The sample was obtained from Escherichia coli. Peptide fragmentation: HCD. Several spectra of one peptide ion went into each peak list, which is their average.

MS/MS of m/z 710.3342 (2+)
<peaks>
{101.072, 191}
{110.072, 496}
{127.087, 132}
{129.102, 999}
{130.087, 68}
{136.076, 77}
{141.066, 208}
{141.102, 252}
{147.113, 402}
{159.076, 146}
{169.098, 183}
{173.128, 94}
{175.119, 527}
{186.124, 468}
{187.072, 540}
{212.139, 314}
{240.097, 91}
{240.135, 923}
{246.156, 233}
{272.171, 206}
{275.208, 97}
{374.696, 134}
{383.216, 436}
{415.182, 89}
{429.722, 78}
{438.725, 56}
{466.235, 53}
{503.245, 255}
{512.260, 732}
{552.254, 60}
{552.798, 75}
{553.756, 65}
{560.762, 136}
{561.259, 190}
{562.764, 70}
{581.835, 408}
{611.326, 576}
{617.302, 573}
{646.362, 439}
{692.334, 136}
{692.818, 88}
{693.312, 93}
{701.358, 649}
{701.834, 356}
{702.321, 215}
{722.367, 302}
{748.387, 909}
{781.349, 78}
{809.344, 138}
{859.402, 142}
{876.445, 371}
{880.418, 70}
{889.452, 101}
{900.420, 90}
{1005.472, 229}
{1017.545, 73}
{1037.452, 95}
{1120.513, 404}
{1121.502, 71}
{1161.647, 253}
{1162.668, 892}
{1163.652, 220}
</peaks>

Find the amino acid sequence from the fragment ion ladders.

Converting the precursor at m/z 710.3342 (2+) to neutral mass gives 1418.654 Da.

y-ion series, C-terminus onward, starting at 19.018 (water plus a proton):
y1 175.119: +156.101 = R
y2 246.156: +71.037 = A
y3 383.216: +137.060 = H
y4 512.260: +129.044 = E
y5 611.326: +99.066 = V
y6 748.387: +137.061 = H
y7 876.445: +128.058 = Q
y9 1120.513: +244.068 = a mass that would fit D + E
Interval from the last y ion to the full peptide (MH+): 299.15 = a mass that would fit L/I + W

Start at 1.007 (a proton) and follow the b series from the N-terminus:
b? 187.072: +186.065 = a mass that would fit W, or A + D, or E + G
b? 415.182: +228.110 = a mass that would fit D + L/I, or E + V, or M + P
b? 809.344: +394.162 = a gap that this step does not resolve
b? 1037.452: +228.108 = a mass that would fit D + L/I, or E + V, or M + P
From: last b ion; to: whole peptide (MH+ - H2O); difference: 364.20 = a gap that this step does not resolve

Given the precursor mass, the b ion at 187.072 and the y ion at 1120.513 break bonds that are 113.08 apart: L/I
Given the precursor mass, the b ion at 415.182 and the y ion at 1120.513 break bonds that are 115.03 apart: D
Given the precursor mass, the b ion at 415.182 and the y ion at 876.445 break bonds that are 129.04 apart: E

Combined: [gap 186.065]LDEQHVEHAR. These steps give only the mass of each gap. Leu and Ile weigh the same, so both are written L.

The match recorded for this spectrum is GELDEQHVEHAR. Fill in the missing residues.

186.065 Da is GE, whose residues add up to 186.064.
The whole peptide comes to 1418.654 Da, against 1418.654 measured.

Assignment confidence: very strong
Marked peaks: immonium Q (101.072) | immonium H (110.072) | a2 (159.076) | y1 (175.119) | b2 (187.072) | y2 (246.156) | y6^2 (374.696) | y3 (383.216) | b4 (415.182) | y7-18^2 (429.722) | y7^2 (438.725) | y8^2 (503.245) | y4 (512.260) | y9-17^2 (552.254) | y9^2 (560.762) | y9^2 iso1 (561.259) | y5 (611.326) | y10^2 (617.302) | y6 (748.387) | a7 (781.349) | b7 (809.344) | y7 (876.445) | b9 (1037.452) | y9 (1120.513) | y9 iso1 (1121.502)